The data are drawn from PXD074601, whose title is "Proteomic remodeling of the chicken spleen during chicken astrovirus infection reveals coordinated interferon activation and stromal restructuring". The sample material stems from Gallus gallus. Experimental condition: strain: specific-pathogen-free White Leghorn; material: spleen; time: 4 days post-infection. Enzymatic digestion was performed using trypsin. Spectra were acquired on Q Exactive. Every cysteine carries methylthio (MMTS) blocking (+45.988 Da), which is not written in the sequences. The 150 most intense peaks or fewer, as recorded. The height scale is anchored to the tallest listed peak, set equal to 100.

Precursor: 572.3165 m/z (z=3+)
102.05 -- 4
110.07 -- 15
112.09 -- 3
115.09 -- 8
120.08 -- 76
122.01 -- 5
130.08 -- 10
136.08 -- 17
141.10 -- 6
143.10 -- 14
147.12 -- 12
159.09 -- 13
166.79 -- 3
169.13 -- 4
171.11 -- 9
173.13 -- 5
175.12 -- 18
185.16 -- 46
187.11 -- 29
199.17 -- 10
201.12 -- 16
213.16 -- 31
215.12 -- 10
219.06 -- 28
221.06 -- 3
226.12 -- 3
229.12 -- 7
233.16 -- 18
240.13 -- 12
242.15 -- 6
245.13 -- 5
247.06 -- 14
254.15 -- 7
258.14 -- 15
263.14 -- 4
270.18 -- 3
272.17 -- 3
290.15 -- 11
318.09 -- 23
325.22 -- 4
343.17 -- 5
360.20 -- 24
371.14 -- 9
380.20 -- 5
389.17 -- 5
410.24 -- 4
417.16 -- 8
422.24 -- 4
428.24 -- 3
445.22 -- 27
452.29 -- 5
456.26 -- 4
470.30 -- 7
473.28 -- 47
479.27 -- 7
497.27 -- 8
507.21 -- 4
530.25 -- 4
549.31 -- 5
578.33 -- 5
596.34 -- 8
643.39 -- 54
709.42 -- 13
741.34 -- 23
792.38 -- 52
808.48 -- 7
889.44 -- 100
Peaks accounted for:
175.12 y1
360.20 y3
473.28 y4
643.39 y6
792.38 y7
889.44 y8
445.22 y8^2+
213.16 b2
470.30 b5
343.17 y3-NH3
456.26 y4-NH3
452.29 b5-H2O
709.42 b8-H2O
808.48 b9-H2O
171.11 internal-LG
219.06 internal-PC-CO
242.15 internal-LQ
247.06 internal-PC
258.14 internal-VGT
318.09 internal-PCA
417.16 internal-VPCA
530.25 internal-PCAVL
112.09 R-NH3 immonium
What it could be:
  LVVGTLGSVPCAVLQGR [99%]
Mods: only the fixed ones
Molecular formula: C74H131N21O21S2
Precursor error: +0.4 ppm
Intensity explained: 52%
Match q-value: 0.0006
Protein match: Uncharacterized protein (A0A8V0X675)
Taxon: Gallus gallus